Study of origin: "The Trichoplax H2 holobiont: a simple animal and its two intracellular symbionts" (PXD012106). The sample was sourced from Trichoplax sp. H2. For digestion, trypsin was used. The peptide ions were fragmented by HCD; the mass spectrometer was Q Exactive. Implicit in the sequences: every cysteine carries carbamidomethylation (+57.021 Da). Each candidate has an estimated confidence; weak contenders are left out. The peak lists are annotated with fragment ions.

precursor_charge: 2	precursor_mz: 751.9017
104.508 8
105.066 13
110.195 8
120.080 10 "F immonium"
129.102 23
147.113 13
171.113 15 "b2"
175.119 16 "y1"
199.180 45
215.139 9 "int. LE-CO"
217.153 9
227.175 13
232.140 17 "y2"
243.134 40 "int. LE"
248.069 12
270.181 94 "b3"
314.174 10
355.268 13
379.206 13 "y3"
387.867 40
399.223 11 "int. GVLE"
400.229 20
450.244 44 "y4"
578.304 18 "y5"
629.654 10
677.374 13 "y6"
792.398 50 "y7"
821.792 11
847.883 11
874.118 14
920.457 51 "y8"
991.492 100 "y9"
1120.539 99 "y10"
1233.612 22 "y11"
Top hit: LGVLEAQDVQAFGR - near certain, 99%
Modifications: none
Molecular formula: C66H107N19O21
Calculated mass: 1501.7889 Da
Mass error: -0.0 ppm
Explained intensity: 69%
Bond coverage: 12 of 13
From protein: Uncharacterized protein (TRIADDRAFT_64278, B3S899)
Stretches of unproven order: L1-G2